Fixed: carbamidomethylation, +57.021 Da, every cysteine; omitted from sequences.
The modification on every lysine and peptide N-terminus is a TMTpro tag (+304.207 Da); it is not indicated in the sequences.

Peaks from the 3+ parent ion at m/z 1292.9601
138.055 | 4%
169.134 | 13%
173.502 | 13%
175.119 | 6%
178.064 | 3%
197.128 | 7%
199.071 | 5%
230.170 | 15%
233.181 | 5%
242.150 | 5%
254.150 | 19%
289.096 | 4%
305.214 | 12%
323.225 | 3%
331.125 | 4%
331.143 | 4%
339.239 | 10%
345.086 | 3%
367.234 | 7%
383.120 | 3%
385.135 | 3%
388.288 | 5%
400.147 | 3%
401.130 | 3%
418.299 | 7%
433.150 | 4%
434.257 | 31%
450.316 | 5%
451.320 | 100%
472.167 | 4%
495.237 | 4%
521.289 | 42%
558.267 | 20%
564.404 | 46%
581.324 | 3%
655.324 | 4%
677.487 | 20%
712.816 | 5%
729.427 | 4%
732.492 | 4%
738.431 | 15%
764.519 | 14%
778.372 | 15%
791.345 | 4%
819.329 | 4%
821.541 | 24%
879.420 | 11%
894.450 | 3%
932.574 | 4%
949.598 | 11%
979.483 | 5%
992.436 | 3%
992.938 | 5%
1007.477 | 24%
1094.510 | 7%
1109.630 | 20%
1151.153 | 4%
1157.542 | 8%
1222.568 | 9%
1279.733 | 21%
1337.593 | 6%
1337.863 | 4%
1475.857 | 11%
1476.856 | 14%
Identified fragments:
* 451.320 = y_1 +K
* 564.404 = y_2 +I
* 677.487 = y_3 +L
* 764.519 = y_4 +S
* 821.541 = y_5 +G
* 949.598 = y_6 +Q
* 1109.630 = y_7 +C
* 1279.733 = y_9 +GL
* 1475.857 = y_11 +PV
* 738.431 = y_11^2+
* 434.257 = b_1 +E
* 521.289 = b_2 +S
* 778.372 = b_4 +PC
* 879.420 = b_5 +T
* 1007.477 = b_6 +Q
* 1094.510 = b_7 +S
* 1222.568 = b_8 +Q
* 1337.593 = b_9 +D
* 932.574 = y_6-17
* 729.427 = y_11-18^2+
* 979.483 = a_6
* 169.134 = PV-28 internal
* 197.128 = PV internal
* 242.150 = LQ internal
* 254.150 = PVG internal
* 289.096 = CQ internal
* 331.125 = SQD internal
* 331.143 = GLC internal
* 367.234 = PVGL internal
* 433.150 = CQGS internal
* 655.324 = PVGLCQ internal
* 305.214 = cleaved tag
* 1476.856 = y_11 M+1
Likeliest peptide: ESPCTQSQDSCSLQASDSEPVGLCQGSLIK
P(correct): 99%
Chemical formula: C146[13C]14H264N40[15N]4O60S3
Mass error: +2.9 ppm
Intensity explained: 76%
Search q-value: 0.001
Source protein: Fetuin-B (Fetub, Q9QX79)
Residues: 214-243
Observed mass: 3875.858 Da
Residues whose order the peaks leave open: P3-C4, S10-E19, P20-V21, G22-L23

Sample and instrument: The origin of the sample is Rattus norvegicus. Sample conditions: material: whole brain. Digestion of the proteins employed trypsin. Acquired on Orbitrap Fusion with HCD.